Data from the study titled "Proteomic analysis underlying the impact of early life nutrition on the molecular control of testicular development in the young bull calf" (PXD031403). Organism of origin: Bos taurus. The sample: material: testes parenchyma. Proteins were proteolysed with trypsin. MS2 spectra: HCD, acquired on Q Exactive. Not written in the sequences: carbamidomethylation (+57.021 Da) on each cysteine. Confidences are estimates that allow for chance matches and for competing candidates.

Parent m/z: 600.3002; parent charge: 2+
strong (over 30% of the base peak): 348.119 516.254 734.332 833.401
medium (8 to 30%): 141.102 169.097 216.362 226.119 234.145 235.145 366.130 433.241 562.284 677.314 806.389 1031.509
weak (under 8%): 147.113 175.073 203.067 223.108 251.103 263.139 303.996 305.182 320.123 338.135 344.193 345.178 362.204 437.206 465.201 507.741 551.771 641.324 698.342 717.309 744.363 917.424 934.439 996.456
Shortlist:
1. PAPQEDSVAASK [confident]
Chemical formula: C50H82N14O20 | Cleavages seen: 7 of 11 | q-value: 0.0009 | Taxon: Bos taurus | Neutral mass: 1198.586 Da | Order not fixed by the main ion series: E5-A9
Interpreted peaks: 516.254: y10 2+, 1031.509: y10, 806.389: y8, 234.145: y2, 169.097: b2, 141.102: a2, 507.741: y10-NH3 2+, 551.771: y11 2+, 934.439: y9, 147.113: y1, 305.182: y3, 917.424: y9-NH3